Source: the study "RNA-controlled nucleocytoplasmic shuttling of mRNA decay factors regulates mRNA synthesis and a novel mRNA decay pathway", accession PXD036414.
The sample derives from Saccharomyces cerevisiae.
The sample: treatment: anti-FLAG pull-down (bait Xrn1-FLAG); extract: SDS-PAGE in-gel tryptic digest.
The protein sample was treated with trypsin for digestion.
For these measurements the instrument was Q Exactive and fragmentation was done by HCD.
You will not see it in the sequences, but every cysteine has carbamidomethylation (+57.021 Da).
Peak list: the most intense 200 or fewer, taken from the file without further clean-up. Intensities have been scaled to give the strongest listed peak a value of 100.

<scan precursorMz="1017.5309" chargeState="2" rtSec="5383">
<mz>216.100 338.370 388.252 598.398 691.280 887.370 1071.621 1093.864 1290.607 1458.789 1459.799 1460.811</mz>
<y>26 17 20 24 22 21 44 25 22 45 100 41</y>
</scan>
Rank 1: TNTATSPYQSLANSPLIQK (confidence 60%); or other (confidence 40%)
Observed mass: 2033.047 Da
Ion assignments:
mz,ion
216.100,b2
388.252,y3
598.398,y5
1458.789,y13